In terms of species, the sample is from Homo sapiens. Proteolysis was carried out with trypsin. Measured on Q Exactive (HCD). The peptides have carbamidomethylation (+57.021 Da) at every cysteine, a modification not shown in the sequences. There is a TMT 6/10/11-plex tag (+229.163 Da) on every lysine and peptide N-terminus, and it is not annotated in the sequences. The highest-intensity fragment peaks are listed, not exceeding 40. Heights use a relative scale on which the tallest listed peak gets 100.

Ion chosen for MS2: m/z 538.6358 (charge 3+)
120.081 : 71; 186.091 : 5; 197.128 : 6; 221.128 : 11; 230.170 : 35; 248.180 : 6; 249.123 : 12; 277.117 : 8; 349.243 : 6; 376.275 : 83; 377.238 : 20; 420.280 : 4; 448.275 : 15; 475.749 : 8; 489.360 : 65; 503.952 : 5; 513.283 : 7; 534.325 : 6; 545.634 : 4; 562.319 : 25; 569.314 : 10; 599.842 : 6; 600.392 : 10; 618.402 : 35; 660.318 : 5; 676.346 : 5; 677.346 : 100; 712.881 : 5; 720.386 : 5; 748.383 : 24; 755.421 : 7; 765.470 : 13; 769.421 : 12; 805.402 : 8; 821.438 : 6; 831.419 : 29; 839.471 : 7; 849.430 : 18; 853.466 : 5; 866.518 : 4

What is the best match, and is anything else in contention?
FANDATFEIK (prob. 99%)

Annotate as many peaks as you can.
imm(F) (120.08) | TF-28 internal (221.13) | tag ion (230.17) | TF internal (249.12) | FE internal (277.12) | a1 (349.24) | y1 (376.28) | b1 (377.24) | a2 (420.28) | b2 (448.28) | y2 (489.36) | a3 (534.33) | b3 (562.32) | y3-18 (600.39) | y3 (618.40) | b4-17 (660.32) | b4 (677.35) | a5 (720.39) | b5 (748.38) | y4 (765.47) | a6 (821.44) | b6-18 (831.42) | b6 (849.43) | y5 (866.52)

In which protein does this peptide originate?
Pyruvate dehydrogenase E1 component subunit alpha, somatic form, mitochondrial (PDHA1, P08559), residues 30 to 39.